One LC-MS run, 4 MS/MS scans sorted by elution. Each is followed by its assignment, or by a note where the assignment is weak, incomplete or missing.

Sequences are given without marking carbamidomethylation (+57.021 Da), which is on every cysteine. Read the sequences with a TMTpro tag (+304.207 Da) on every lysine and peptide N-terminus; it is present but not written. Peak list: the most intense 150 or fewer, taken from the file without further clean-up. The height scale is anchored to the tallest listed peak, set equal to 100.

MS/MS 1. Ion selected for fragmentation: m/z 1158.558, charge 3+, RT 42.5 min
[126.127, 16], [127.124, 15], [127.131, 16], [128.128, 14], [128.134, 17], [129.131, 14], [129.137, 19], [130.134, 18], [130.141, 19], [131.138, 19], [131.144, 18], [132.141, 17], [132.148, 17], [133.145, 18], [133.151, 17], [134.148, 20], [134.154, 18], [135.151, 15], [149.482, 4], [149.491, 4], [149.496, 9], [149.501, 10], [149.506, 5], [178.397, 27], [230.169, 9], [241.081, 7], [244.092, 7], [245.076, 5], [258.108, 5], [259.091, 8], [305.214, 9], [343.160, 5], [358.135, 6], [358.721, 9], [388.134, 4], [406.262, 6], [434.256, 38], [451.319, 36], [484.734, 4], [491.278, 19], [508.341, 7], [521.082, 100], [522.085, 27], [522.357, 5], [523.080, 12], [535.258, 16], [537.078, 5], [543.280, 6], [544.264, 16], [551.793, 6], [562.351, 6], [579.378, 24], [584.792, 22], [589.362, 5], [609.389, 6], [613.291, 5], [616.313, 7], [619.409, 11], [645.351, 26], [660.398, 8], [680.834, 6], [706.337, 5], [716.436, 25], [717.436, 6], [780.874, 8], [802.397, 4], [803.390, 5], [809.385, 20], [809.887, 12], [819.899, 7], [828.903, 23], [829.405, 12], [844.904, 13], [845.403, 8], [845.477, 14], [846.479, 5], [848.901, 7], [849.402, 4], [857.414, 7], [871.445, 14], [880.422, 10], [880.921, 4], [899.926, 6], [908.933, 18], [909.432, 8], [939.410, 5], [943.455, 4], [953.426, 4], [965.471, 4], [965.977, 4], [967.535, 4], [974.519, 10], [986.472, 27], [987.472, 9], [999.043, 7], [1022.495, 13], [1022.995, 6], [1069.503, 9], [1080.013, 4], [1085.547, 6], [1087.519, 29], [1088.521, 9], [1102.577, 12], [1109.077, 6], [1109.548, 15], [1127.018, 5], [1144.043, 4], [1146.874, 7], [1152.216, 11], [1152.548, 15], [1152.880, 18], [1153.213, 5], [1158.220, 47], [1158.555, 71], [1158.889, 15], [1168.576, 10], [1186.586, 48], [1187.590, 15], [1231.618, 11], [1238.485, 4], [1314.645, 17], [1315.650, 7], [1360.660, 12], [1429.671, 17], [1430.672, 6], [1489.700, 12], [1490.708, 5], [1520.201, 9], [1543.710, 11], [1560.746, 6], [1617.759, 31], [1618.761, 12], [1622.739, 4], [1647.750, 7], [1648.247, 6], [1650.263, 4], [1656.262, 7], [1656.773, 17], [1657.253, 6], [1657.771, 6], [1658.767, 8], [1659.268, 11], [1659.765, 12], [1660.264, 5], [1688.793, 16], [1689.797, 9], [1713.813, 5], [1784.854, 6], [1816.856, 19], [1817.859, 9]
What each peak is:
* 451.319 = y1
* 579.378 = y2
* 716.436 = y3
* 358.721 = y3²⁺
* 845.477 = y4
* 974.519 = y5
* 1102.577 = y6
* 551.793 = y6²⁺
* 1231.618 = y7
* 616.313 = y7²⁺
* 1360.660 = y8
* 680.834 = y8²⁺
* 1489.700 = y9
* 1560.746 = y10
* 780.874 = y10²⁺
* 1617.759 = y11
* 809.385 = y11²⁺
* 1688.793 = y12
* 844.904 = y12²⁺
* 880.422 = y13²⁺
* 1816.856 = y14
* 908.933 = y14²⁺
* 965.471 = y15²⁺
* 1022.495 = y16²⁺
* 1080.013 = y17²⁺
* 1144.043 = y18²⁺
* 1520.201 = y26²⁺
* 434.256 = b1
* 491.278 = b2
* 645.351 = b4
* 871.445 = b6
* 986.472 = b7
* 1087.519 = b8
* 1186.586 = b9
* 1314.645 = b10
* 1429.671 = b11
* 1543.710 = b12
* 1713.813 = b14
* 1784.854 = b15
* 562.351 = y2-NH3
* 1085.547 = y6-NH3
* 543.280 = y6-NH3²⁺
* 899.926 = y14-H2O²⁺
* 1069.503 = b8-H2O
* 1168.576 = b9-H2O
* 406.262 = a1
* 1152.216 = precursor-H2O³⁺
* 1158.220 = precursor³⁺
* 241.081 = int(EE-H2O)
* 244.092 = int(QD)
* 245.076 = int(ED)
* 258.108 = int(EQ)
* 259.091 = int(EE)
* 343.160 = int(VQD)
* 358.135 = int(QDN)
* 388.134 = int(EEE)
* 305.214 = whole tag
* 126.127 = reporter ion
* 127.124 = reporter ion
* 127.131 = reporter ion
* 128.128 = reporter ion
* 128.134 = reporter ion
* 129.131 = reporter ion
* 129.137 = reporter ion
* 130.134 = reporter ion
* 130.141 = reporter ion
* 131.138 = reporter ion
* 131.144 = reporter ion
* 132.141 = reporter ion
* 132.148 = reporter ion
* 133.145 = reporter ion
* 133.151 = reporter ion
* 134.148 = reporter ion
* 134.154 = reporter ion
* 135.151 = reporter ion
* 717.436 = y3 M+1
* 809.887 = y11²⁺ M+1
* 845.403 = y12²⁺ M+1
* 846.479 = y4 M+1
* 880.921 = y13²⁺ M+1
* 909.432 = y14²⁺ M+1
* 965.977 = y15²⁺ M+1
* 987.472 = b7 M+1
* 1022.995 = y16²⁺ M+1
* 1088.521 = b8 M+1
* 1152.548 = precursor-H2O³⁺ M+1
* 1152.880 = precursor-H2O³⁺ M+2
* 1153.213 = precursor-H2O³⁺ M+3
* 1158.555 = precursor³⁺ M+1
* 1158.889 = precursor³⁺ M+2
* 1187.590 = b9 M+1
* 1315.650 = b10 M+1
* 1430.672 = b11 M+1
* 1490.708 = y9 M+1
* 1618.761 = y11 M+1
* 1689.797 = y12 M+1
* 1817.859 = y14 M+1
Candidates, best first:
- EGPGPEDTVQDNLGAAGAEEEQEEHQK picked at isotope +1 - confident, 99%

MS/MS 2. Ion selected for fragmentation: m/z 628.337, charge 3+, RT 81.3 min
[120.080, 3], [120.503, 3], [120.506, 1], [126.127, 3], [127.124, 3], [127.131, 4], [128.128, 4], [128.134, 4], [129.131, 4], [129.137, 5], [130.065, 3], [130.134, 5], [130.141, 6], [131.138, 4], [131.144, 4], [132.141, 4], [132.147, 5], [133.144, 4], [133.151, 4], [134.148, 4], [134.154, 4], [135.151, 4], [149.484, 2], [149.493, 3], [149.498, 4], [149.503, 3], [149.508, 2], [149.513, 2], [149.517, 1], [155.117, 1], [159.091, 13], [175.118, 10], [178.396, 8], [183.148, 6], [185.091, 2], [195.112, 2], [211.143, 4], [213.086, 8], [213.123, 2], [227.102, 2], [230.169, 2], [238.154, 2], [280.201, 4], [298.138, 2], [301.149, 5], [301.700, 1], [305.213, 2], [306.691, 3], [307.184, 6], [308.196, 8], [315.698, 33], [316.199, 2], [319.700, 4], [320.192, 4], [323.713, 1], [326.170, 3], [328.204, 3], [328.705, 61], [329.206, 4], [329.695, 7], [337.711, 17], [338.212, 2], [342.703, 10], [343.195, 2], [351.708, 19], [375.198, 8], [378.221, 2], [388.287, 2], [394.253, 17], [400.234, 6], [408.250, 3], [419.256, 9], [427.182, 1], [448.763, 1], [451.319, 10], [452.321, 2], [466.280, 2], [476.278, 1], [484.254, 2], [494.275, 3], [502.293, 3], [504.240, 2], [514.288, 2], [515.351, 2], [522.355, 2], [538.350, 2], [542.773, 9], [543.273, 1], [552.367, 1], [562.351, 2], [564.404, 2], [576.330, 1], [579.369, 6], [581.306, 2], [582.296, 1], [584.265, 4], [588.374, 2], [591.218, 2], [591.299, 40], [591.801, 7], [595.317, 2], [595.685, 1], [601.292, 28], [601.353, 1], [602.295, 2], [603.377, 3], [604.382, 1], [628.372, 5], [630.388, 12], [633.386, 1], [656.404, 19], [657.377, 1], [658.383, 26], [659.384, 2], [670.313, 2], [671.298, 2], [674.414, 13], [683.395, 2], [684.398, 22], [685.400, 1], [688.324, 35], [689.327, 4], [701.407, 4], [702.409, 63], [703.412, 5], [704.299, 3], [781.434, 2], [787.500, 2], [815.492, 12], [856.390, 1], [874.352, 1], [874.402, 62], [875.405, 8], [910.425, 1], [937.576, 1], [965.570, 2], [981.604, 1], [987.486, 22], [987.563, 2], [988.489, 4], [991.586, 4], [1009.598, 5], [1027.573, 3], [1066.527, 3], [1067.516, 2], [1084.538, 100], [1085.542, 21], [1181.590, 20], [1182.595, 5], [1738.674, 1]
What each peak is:
* 175.118 = y1
* 375.198 = y3
* 504.240 = y4
* 601.292 = y5
* 301.149 = y5²⁺
* 688.324 = y6
* 874.402 = y7
* 987.486 = y8
* 1084.538 = y9
* 542.773 = y9²⁺
* 1181.590 = y10
* 591.299 = y10²⁺
* 419.256 = b1
* 702.409 = b4
* 1009.598 = b7
* 584.265 = y5-NH3
* 670.313 = y6-H2O
* 671.298 = y6-NH3
* 856.390 = y7-H2O
* 1066.527 = y9-H2O
* 1067.516 = y9-NH3
* 582.296 = y10-H2O²⁺
* 502.293 = b2-H2O
* 684.398 = b4-H2O
* 991.586 = b7-H2O
* 674.414 = a4
* 981.604 = a7
* 183.148 = int(LP-CO)
* 185.091 = int(SP)
* 195.112 = int(PP)
* 211.143 = int(LP)
* 227.102 = int(PE)
* 298.138 = int(PEA)
* 308.196 = int(LPP)
* 427.182 = int(PEAE)
* 484.254 = int(PLWS)
* 494.275 = int(PPLW)
* 581.306 = int(PPLWS)
* 159.091 = imm. W
* 305.213 = whole tag
* 126.127 = reporter ion
* 127.124 = reporter ion
* 127.131 = reporter ion
* 128.128 = reporter ion
* 128.134 = reporter ion
* 129.131 = reporter ion
* 129.137 = reporter ion
* 130.134 = reporter ion
* 130.141 = reporter ion
* 131.138 = reporter ion
* 131.144 = reporter ion
* 132.141 = reporter ion
* 132.147 = reporter ion
* 133.144 = reporter ion
* 133.151 = reporter ion
* 134.148 = reporter ion
* 134.154 = reporter ion
* 135.151 = reporter ion
* 543.273 = y9²⁺ M+1
* 591.801 = y10²⁺ M+1
* 602.295 = y5 M+1
* 685.400 = b4-H2O M+1
* 689.327 = y6 M+1
* 703.412 = b4 M+1
* 875.405 = y7 M+1
* 988.489 = y8 M+1
* 1085.542 = y9 M+1
* 1182.595 = y10 M+1
Candidates, best first:
- NTS(-h2o)LPPLWSPEAER - possible, 55%
- NT(-h2o)SLPPLWSPEAER - unlikely, 35%
Localization is not certain.

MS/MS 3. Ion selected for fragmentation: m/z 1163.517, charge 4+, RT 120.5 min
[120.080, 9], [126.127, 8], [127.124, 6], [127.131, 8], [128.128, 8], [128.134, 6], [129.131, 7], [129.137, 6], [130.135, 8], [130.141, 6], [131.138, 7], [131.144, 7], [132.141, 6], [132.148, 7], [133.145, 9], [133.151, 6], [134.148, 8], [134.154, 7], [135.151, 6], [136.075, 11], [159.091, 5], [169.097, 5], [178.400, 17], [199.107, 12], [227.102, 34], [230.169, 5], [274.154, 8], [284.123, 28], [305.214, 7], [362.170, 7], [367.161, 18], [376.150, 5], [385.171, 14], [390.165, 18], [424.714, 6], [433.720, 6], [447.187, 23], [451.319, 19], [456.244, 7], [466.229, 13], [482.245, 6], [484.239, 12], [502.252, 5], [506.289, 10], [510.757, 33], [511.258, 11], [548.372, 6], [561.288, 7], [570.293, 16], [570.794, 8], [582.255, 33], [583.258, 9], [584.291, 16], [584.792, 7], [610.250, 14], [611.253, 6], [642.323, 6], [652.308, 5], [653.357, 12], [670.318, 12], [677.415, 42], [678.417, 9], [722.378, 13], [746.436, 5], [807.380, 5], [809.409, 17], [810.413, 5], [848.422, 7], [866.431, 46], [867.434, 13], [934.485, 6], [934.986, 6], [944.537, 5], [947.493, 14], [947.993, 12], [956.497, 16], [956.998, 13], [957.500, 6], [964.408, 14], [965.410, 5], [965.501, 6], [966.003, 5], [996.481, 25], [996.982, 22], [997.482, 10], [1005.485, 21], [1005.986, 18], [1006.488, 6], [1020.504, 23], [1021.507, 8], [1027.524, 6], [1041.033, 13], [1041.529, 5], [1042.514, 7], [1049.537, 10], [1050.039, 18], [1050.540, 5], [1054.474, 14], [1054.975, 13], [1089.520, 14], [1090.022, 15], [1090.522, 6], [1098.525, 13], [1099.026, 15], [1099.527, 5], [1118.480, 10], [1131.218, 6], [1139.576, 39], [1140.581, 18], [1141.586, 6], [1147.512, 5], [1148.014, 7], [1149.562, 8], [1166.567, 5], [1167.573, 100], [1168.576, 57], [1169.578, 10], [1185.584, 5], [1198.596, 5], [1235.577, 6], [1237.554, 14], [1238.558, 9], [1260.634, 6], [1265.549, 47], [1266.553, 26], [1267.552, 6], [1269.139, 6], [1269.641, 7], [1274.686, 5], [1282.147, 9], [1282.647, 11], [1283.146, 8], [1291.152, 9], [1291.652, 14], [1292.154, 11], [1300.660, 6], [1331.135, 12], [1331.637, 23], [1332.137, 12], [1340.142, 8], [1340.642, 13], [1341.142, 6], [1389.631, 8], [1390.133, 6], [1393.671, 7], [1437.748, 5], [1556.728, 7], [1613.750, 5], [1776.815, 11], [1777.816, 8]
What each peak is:
* 451.319 = y1
* 677.415 = y3
* 1042.514 = y6
* 1054.474 = y15²⁺
* 1147.512 = y16²⁺
* 506.289 = b2
* 653.357 = b3
* 964.408 = b6
* 1118.480 = b8
* 1265.549 = b9
* 746.436 = y4-H3PO4
* 944.537 = y6-H3PO4
* 1005.485 = y15-H3PO4²⁺
* 1098.525 = y16-H3PO4²⁺
* 1340.142 = y21-H3PO4²⁺
* 722.378 = b4-H3PO4
* 809.409 = b5-H3PO4
* 866.431 = b6-H3PO4
* 1020.504 = b8-H3PO4
* 1167.573 = b9-H3PO4
* 1393.671 = b11-H3PO4
* 1556.728 = b12-H3PO4
* 1613.750 = b13-H3PO4
* 1776.815 = b14-H3PO4
* 1237.554 = a9
* 169.097 = int(PA)
* 199.107 = int(PT)
* 227.102 = int(PE)
* 284.123 = int(PAD)
* 385.171 = int(PADT)
* 390.165 = int(PEY)
* 447.187 = int(PEYG)
* 484.239 = int(PADTV)
* 610.250 = int(PEYGY)
* 670.318 = int(PADTVW)
* 120.080 = imm. F
* 136.075 = imm. Y
* 159.091 = imm. W
* 305.214 = whole tag
* 126.127 = reporter ion
* 127.124 = reporter ion
* 127.131 = reporter ion
* 128.128 = reporter ion
* 128.134 = reporter ion
* 129.131 = reporter ion
* 129.137 = reporter ion
* 130.135 = reporter ion
* 130.141 = reporter ion
* 131.138 = reporter ion
* 131.144 = reporter ion
* 132.141 = reporter ion
* 132.148 = reporter ion
* 133.145 = reporter ion
* 133.151 = reporter ion
* 134.148 = reporter ion
* 134.154 = reporter ion
* 135.151 = reporter ion
* 611.253 = int(PEYGY) M+1
* 678.417 = y3 M+1
* 810.413 = b5-H3PO4 M+1
* 867.434 = b6-H3PO4 M+1
* 965.410 = b6 M+1
* 1005.986 = y15-H3PO4²⁺ M+1
* 1006.488 = y15-H3PO4²⁺ M+2
* 1021.507 = b8-H3PO4 M+1
* 1054.975 = y15²⁺ M+1
* 1099.026 = y16-H3PO4²⁺ M+1
* 1099.527 = y16-H3PO4²⁺ M+2
* 1148.014 = y16²⁺ M+1
* 1168.576 = b9-H3PO4 M+1
* 1169.578 = b9-H3PO4 M+2
* 1238.558 = a9 M+1
* 1266.553 = b9 M+1
* 1267.552 = b9 M+2
* 1340.642 = y21-H3PO4²⁺ M+1
* 1341.142 = y21-H3PO4²⁺ M+2
* 1777.816 = b14-H3PO4 M+1
Candidates, best first:
- SNFS(ph)SGPGFPEYGYPADTVWPAMEQVSS(ph)RPTS(ph)PEK - possible, 40%
- SNFS(ph)SGPGFPEYGYPADTVWPAMEQVS(ph)SRPTS(ph)PEK - unlikely, 30%
- SNFSS(ph)GPGFPEYGYPADTVWPAMEQVSS(ph)RPTS(ph)PEK - unlikely, 10%
- SNFSS(ph)GPGFPEYGYPADTVWPAMEQVS(ph)SRPTS(ph)PEK - unlikely, 10%
Localization is not certain.

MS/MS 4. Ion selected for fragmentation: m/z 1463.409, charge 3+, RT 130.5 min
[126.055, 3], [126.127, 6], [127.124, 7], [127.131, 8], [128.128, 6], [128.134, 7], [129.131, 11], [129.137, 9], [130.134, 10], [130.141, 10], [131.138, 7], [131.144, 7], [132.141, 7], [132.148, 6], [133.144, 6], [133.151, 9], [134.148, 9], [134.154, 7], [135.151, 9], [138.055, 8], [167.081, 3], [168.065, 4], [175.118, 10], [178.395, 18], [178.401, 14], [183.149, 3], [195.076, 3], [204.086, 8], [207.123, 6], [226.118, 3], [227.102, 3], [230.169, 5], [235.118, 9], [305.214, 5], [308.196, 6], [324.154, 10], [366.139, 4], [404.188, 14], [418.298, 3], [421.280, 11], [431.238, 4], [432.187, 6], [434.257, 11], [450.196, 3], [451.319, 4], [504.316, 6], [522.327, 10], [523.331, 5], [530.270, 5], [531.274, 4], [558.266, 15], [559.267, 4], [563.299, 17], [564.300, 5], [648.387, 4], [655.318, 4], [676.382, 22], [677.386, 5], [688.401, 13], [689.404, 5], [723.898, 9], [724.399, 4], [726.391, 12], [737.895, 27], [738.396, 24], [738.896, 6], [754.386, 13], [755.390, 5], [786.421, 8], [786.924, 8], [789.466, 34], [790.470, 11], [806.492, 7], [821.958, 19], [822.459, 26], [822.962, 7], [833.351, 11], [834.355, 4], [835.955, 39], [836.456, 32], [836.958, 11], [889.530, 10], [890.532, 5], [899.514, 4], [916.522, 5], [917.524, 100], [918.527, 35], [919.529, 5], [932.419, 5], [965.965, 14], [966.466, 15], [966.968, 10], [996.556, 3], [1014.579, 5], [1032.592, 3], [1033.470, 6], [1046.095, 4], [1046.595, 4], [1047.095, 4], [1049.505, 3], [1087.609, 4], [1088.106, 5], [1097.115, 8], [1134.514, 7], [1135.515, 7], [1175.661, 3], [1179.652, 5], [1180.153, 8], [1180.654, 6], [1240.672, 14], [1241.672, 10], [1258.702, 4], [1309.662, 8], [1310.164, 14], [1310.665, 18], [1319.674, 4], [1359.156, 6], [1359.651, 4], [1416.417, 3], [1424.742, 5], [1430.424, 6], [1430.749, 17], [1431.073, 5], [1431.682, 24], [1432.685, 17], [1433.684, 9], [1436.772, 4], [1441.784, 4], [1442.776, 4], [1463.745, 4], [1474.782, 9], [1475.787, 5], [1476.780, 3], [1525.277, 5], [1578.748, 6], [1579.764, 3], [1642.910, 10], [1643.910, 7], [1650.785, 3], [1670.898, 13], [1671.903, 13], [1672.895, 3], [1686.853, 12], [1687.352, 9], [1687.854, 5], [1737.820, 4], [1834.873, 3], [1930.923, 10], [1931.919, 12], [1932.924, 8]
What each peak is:
* 175.118 = y1
* 404.188 = y3
* 833.351 = y6
* 932.419 = y7
* 1033.470 = y8
* 1134.514 = y9
* 1431.682 = y12
* 1578.748 = y13
* 1930.923 = y17
* 965.965 = y17²⁺
* 434.257 = b1
* 563.299 = b2
* 676.382 = b3
* 789.466 = b4
* 917.524 = b5
* 1014.579 = b6
* 1240.672 = b8
* 1474.782 = b10
* 737.895 = b10²⁺
* 786.421 = b11²⁺
* 1670.898 = b12
* 835.955 = b12²⁺
* 1046.095 = b16²⁺
* 1309.662 = y24-H3PO4²⁺
* 899.514 = b5-H2O
* 996.556 = b6-H2O
* 1087.609 = b17-H3PO4²⁺
* 1179.652 = b19-H3PO4²⁺
* 648.387 = a3
* 889.530 = a5
* 1642.910 = a12
* 207.123 = int(PH-CO)
* 226.118 = int(QP)
* 227.102 = int(PE)
* 235.118 = int(PH)
* 308.196 = int(PPI)
* 324.154 = int(PPE)
* 421.280 = int(PPIL)
* 431.238 = int(PHPV)
* 504.316 = int(PVPPI)
* 558.266 = int(PPEPH)
* 655.318 = int(PPEPHP)
* 305.214 = whole tag
* 126.127 = reporter ion
* 127.124 = reporter ion
* 127.131 = reporter ion
* 128.128 = reporter ion
* 128.134 = reporter ion
* 129.131 = reporter ion
* 129.137 = reporter ion
* 130.134 = reporter ion
* 130.141 = reporter ion
* 131.138 = reporter ion
* 131.144 = reporter ion
* 132.141 = reporter ion
* 132.148 = reporter ion
* 133.144 = reporter ion
* 133.151 = reporter ion
* 134.148 = reporter ion
* 134.154 = reporter ion
* 135.151 = reporter ion
* 559.267 = int(PPEPH) M+1
* 564.300 = b2 M+1
* 677.386 = b3 M+1
* 738.396 = b10²⁺ M+1
* 738.896 = b10²⁺ M+2
* 786.924 = b11²⁺ M+1
* 790.470 = b4 M+1
* 834.355 = y6 M+1
* 836.456 = b12²⁺ M+1
* 836.958 = b12²⁺ M+2
* 890.532 = a5 M+1
* 918.527 = b5 M+1
* 919.529 = b5 M+2
* 966.466 = y17²⁺ M+1
* 966.968 = y17²⁺ M+2
* 1046.595 = b16²⁺ M+1
* 1047.095 = b16²⁺ M+2
* 1088.106 = b17-H3PO4²⁺ M+1
* 1135.515 = y9 M+1
* 1180.153 = b19-H3PO4²⁺ M+1
* 1180.654 = b19-H3PO4²⁺ M+2
* 1241.672 = b8 M+1
* 1310.164 = y24-H3PO4²⁺ M+1
* 1310.665 = y24-H3PO4²⁺ M+2
* 1432.685 = y12 M+1
* 1433.684 = y12 M+2
* 1475.787 = b10 M+1
* 1476.780 = b10 M+2
* 1579.764 = y13 M+1
* 1643.910 = a12 M+1
* 1671.903 = b12 M+1
* 1672.895 = b12 M+2
* 1931.919 = y17 M+1
* 1932.924 = y17 M+2
Candidates, best first:
- EEILQPPEPHPVPPILT(ph)PSPPSAFPTVTTVWQDNDR picked at isotope +2 - possible, 55%
- EEILQPPEPHPVPPILTPS(ph)PPSAFPTVTTVWQDNDR picked at isotope +2 - possible, 45%
Localization is not certain.

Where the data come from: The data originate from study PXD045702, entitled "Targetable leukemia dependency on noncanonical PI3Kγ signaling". The sample analysed here came from Homo sapiens. Experimental condition: extract: phosphopeptide enrichment (Fe-NTA). Protein cleavage by trypsin. Fragment spectra were generated by HCD and measured on Orbitrap Fusion Lumos.